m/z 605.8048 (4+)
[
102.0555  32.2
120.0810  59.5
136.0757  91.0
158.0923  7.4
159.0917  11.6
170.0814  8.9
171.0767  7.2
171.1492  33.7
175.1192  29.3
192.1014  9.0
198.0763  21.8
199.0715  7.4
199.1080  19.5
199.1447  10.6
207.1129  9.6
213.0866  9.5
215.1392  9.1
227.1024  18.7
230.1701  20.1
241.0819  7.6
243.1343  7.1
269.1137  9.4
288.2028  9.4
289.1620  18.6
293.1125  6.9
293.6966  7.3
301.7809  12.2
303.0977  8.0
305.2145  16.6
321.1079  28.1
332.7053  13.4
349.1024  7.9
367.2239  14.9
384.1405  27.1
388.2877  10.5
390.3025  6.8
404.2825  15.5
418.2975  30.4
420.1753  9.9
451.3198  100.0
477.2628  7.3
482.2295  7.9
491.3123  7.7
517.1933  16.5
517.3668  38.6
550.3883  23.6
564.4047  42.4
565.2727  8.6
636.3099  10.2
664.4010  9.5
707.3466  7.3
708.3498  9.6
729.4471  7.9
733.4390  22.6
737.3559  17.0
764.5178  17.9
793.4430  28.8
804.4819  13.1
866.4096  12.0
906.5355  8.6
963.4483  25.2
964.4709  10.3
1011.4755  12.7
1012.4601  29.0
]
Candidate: (+304.21)-IVM(+15.99)ELYADTTPETAENFR (prob. 99%)
Elemental formula: C100[13C]7H167N23[15N]2O36S
Calculated mass: 2419.1902 Da
Mass error: -0.0 ppm
Matched intensity: 37%
Cleavages seen: 10 of 17
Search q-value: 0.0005
Protein match: Peptidyl-prolyl cis-trans isomerase CYP19-1 (CYP19-1, Q38900)
Residues: 21-38
Protein's organism: Arabidopsis thaliana
Neutral mass: 2419.190 Da
Residues whose order the peaks leave open: Y6-T10, P11-E12, E15-F17
Peak identities: 102.0555 (imm E), 120.0810 (imm F), 136.0757 (imm Y), 158.0923 (y1-NH3), 175.1192 (y1), 305.2145 (cleaved tag), 390.3025 (a1), 418.2975 (b1), 482.2295 (y8++), 517.3668 (b2), 565.2727 (y4), 636.3099 (y5), 664.4010 (b3), 729.4471 (b4-CH4SO), 737.3559 (y6), 793.4430 (b4), 906.5355 (b5), 963.4483 (y8)

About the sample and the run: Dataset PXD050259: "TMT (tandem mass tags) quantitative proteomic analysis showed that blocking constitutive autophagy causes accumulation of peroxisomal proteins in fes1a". Sample source (organism): Arabidopsis thaliana. Digestion protease: trypsin. How were the spectra acquired? On Q Exactive HF, using HCD.